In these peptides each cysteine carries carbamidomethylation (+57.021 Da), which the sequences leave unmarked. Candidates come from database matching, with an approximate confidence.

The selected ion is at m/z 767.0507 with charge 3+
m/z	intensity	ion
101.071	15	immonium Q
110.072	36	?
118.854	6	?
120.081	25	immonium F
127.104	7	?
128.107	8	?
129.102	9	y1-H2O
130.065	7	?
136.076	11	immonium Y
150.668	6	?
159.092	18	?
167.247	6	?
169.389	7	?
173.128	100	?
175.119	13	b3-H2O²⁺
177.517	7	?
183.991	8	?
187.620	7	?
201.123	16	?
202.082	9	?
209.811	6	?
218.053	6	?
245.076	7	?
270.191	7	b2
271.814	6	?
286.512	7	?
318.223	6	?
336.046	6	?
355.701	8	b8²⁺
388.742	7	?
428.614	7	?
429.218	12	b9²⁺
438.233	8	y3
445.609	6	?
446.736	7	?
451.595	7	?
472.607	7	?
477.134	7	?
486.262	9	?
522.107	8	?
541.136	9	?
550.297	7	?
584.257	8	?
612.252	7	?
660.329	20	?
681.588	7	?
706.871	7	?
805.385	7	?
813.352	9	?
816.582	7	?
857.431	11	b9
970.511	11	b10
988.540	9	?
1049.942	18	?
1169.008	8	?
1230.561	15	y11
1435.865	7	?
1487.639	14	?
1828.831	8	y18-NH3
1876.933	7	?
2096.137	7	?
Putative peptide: LRPSGAAGM[Oxidation]LVTSAEAFADYQK 0.90
Modified residues: oxidation on M9
Theoretical neutral mass: 2298.1314 Da
Share of listed intensity explained: 23%
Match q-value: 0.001
Source protein: Bifunctional glutamine synthetase adenylyltransferase/adenylyl-removing enzyme (glnE, P30870)
Species: Escherichia coli
Observed mass: 2298.130 Da
Stretches of unproven order: L1-R2, P3-G8, T12-D19, Y20-K22

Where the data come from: Sample from Escherichia coli. E. coli K-12 lysate SEC-fractionated, crosslinked with DSS, pooled, reduced/alkylated, LysC/trypsin digested, SCX and hSAX fractionated; nano-RP C18 50 cm LC, Q Exactive HF (or Fusion Lumos), top10 stepped-HCD, precursors z=3-6. Experimental condition: strain: K-12 BW25113; material: cell lysate (soluble high molecular weight proteome); treatment: crosslinked with disuccinimidyl suberate; extract: SEC fractions pooled, SCX and hSAX fractionation; fraction: SCX 18, hSAX 10. Protein cleavage by trypsin.